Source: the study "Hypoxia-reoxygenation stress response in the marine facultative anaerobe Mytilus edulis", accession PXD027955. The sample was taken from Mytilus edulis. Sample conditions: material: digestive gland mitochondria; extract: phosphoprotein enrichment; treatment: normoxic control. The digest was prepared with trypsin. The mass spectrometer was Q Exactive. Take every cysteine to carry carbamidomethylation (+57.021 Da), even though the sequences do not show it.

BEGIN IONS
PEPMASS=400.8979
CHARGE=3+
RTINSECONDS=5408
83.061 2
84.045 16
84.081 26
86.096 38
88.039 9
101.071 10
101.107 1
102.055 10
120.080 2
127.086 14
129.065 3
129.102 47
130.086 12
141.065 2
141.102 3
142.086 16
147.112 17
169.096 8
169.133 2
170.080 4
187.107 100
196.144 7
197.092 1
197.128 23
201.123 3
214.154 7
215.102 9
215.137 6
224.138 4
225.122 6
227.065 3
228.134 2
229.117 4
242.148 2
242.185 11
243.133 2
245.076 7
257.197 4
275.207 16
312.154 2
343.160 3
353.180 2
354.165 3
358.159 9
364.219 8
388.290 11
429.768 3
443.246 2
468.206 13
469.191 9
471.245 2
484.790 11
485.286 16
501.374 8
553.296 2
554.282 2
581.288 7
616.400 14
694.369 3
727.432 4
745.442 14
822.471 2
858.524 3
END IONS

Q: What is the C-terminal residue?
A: Lysine, i.e. K.

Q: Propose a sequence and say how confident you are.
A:
1. DVQLEDILKK [0.99]

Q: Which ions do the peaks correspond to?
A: 84.045 (immonium E-H2O) | 84.081 (immonium K-NH3) | 86.096 (immonium L/I) | 88.039 (a1) | 101.071 (immonium Q) | 101.107 (immonium K) | 102.055 (immonium E) | 129.102 (y1-H2O) | 130.086 (y1-NH3) | 147.112 (y1) | 187.107 (a2) | 197.092 (b2-H2O) | 201.123 (internal-DI-CO) | 214.154 (internal-QL-CO) | 215.102 (b2) | 215.137 (internal-LE-CO) | 225.122 (internal-LE-H2O) | 227.065 (internal-ED-H2O) | 228.134 (internal-VQ) | 229.117 (internal-DI) | 242.148 (internal-QL) | 242.185 (internal-LK) | 243.133 (internal-LE) | 245.076 (internal-ED) | 257.197 (y2-H2O) | 275.207 (y2) | 343.160 (b3) | 358.159 (internal-LED) | 364.219 (y6-H2O(2+)) | 388.290 (y3) | 429.768 (y7(2+)) | 471.245 (internal-LEDI) | 484.790 (y8-H2O(2+)) | 485.286 (y8-NH3(2+)) | 501.374 (y4) | 616.400 (y5) | 727.432 (y6-H2O) | 745.442 (y6) | 858.524 (y7)

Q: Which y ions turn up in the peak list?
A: y1, y2, y3, y4, y5, y6 and y7.